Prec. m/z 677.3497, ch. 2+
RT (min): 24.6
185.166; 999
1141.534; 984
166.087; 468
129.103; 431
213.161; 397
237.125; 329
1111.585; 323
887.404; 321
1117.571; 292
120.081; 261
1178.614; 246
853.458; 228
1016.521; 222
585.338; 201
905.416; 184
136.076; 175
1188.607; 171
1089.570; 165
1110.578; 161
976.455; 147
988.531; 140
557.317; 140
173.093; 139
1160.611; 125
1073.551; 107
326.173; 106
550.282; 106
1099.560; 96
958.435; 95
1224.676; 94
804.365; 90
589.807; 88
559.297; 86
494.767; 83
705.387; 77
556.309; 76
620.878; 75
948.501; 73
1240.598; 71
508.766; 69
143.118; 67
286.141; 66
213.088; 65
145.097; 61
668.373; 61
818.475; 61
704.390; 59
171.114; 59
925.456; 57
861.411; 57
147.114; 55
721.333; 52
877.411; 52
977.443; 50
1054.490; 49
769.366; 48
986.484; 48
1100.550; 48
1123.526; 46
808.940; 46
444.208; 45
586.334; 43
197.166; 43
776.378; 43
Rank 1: LVSERPGNYTAF
Chance of being right: 99%
Calculated mass: 1352.6725 Da; Error: +9.1 ppm; Share of listed intensity explained: 59%; Backbone bonds with an ion: 8 of 11; From protein: DUF3243 domain-containing protein (SAMN02745219_01740, A0A1M6GHW1); Protein positions: 81-92; Precursor neutral mass: 1352.685 Da
Fragment annotation: 185.17: a2, 1141.53: y10, 166.09: y1, 213.16: b2, 237.13: y2, 1117.57: b10, 120.08: imm(F), 853.46: b8, 1016.52: b9, 585.34: b5, 136.08: imm(Y), 1188.61: b11, 1089.57: a10, 988.53: a9, 173.09: int TA, 1160.61: a11, 550.28: b10-H2O^2, 1099.56: b10-H2O, 1240.60: y11, 508.77: b9^2, 145.10: int TA-CO, 925.46: y8, 1100.55: b10-NH3, 1123.53: y10-H2O

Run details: The sample is from Desulfofundulus sp. TPOSR. Sample details: strain: TPOSR (DSM 110707); genome: GCF_011393055.1; material: cells; treatment: methanol (20 mM) as electron donor; time: mid-exponential phase. For digestion, trypsin was used. Recorded with HCD fragmentation (instrument: Orbitrap Exploris 480).